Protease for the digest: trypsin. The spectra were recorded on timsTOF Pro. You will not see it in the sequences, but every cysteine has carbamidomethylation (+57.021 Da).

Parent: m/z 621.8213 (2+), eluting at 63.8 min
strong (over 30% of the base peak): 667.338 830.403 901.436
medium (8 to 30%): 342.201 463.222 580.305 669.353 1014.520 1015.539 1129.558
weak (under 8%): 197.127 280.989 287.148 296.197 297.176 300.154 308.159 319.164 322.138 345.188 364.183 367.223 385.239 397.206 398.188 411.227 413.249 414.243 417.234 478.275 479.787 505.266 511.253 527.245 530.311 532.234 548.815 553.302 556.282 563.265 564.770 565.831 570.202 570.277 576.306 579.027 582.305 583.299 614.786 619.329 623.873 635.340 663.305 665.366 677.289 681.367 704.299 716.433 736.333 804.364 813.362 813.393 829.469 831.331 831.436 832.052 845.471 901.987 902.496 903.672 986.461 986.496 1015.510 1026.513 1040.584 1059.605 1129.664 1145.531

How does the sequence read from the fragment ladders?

The 2+ precursor ion, m/z 621.8213, has neutral mass 1241.628 Da.

For the y series, read from the C-terminus and start from water plus a proton (19.018):
y 580.305: +561.287 = an unresolved gap
y 667.338: +87.033 = S
y 830.403: +163.065 = Y
y 901.436: +71.033 = A
y 1014.520: +113.084 = L/I
y 1129.558: +115.038 = D
Beyond the last y ion, up to the whole peptide (MH+): 113.08 = L/I

From the N-terminus, the b series, with one proton (1.007) as its origin:
b 342.201: +341.194 = an unresolved gap
b 576.306: +234.105 = maybe A + Y, or F + S, or H + P; order not shown

Sequence with mass gaps: LDLAYS<gap 561.287>. L = Leu or Ile.

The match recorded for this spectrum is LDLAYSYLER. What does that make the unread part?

YLER weighs 561.291, for the gap of 561.287.
The peptide's calculated mass is 1241.629 Da.

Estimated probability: 99%
Peaks accounted for:
300.154  int DLA
322.138  int AYS
342.201  b3
364.183  int SYL
527.245  int YSYL
576.306  b5
580.305  y4
667.338  y5
813.362  y6-NH3
830.403  y6
901.436  y7
1014.520  y8
1129.558  y9